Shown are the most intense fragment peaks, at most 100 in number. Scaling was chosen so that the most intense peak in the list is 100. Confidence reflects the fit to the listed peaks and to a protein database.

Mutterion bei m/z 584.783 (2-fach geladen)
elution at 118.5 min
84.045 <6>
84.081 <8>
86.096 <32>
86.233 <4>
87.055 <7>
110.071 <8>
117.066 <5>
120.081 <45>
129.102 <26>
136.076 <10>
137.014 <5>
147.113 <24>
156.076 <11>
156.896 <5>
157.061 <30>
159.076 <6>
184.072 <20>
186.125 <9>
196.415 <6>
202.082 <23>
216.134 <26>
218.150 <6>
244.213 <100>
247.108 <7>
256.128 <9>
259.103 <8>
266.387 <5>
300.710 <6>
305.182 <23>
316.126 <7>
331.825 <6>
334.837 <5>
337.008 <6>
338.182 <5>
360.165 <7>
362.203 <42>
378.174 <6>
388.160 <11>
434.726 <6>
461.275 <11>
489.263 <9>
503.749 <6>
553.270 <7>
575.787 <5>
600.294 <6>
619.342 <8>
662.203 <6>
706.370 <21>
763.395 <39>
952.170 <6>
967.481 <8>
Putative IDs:
* (+57.02)-GSGGFGSTGVSKA (0.25)
* GSGGFGSTGVSK(+57.02)A (0.20)
Observed mass: 1167.551 Da
Marked peaks under the best match: 218.150 (y2), 305.182 (y3), 461.275 (y5), 706.370 (y8), 967.481 (y11), 202.082 (b2), 259.103 (b3), 316.126 (b4), 184.072 (b2-18), 87.055 (a1), 84.081 (K-17 immonium), 120.081 (F immonium)

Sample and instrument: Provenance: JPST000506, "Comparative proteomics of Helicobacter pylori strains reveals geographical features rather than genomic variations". The sample: organism: Helicobacter pylori. Proteins were digested with trypsin.